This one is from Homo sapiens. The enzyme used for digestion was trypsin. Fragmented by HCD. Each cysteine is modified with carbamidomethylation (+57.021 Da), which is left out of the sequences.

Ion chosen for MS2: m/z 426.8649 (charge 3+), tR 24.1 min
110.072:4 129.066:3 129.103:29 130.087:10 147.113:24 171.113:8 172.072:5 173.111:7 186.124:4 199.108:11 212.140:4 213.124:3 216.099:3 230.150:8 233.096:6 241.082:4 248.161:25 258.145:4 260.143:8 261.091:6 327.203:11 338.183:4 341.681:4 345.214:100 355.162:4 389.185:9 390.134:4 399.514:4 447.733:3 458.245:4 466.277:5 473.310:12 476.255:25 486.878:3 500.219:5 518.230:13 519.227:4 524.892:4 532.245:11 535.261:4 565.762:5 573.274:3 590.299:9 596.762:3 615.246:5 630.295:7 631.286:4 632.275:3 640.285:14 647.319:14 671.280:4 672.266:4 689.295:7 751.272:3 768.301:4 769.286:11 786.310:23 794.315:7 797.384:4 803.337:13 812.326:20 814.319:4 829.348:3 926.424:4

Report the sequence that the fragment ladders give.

Precursor at m/z 426.8649 and 3+, hence neutral mass 1277.573 Da.

From a start of water plus a proton (19.018), the y ions read from the C-terminal end:
y1 147.113: +128.095 = K
y2 248.161: +101.048 = T
y3 345.214: +97.053 = P
y4 476.255: +131.041 = M
y5 590.299: +114.044 = N
y6 647.319: +57.020 = G
Interval from the last y ion to the full peptide (MH+): 631.26 = an open gap

b fragments, read from the N-terminus, starting with one proton (1.007):
b2 260.143: +259.136 = a gap that fits K + M (order open)
b3 389.185: +129.042 = E
b4 518.230: +129.045 = E
b5 632.275: +114.045 = N
b6 689.295: +57.020 = G
b7 803.337: +114.042 = N

The steps fix [259.136 Da]EENGNMPTK, where a mass stands for residues that they leave open.

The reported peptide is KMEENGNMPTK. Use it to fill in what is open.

259.136 Da is KM, whose residues add up to 259.135.
Calculated mass 1277.574 Da; observed 1277.573 Da.

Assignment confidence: 99%
Ions assigned: 147.113 y_1; 248.161 y_2; 345.214 y_3; 173.111 y_3++; 476.255 y_4; 590.299 y_5; 647.319 y_6; 260.143 b_2; 389.185 b_3; 518.230 b_4; 632.275 b_5; 689.295 b_6; 803.337 b_7; 129.103 y_1-H2O; 130.087 y_1-NH3; 230.150 y_2-H2O; 327.203 y_3-H2O; 458.245 y_4-H2O; 573.274 y_5-NH3; 630.295 y_6-NH3; 500.219 b_4-H2O; 615.246 b_5-NH3; 671.280 b_6-H2O; 672.266 b_6-NH3; 786.310 b_7-NH3; 171.113 internal PT-CO; 172.072 internal NG; 199.108 internal PT; 233.096 internal ME-CO; 261.091 internal ME; 390.134 internal MEE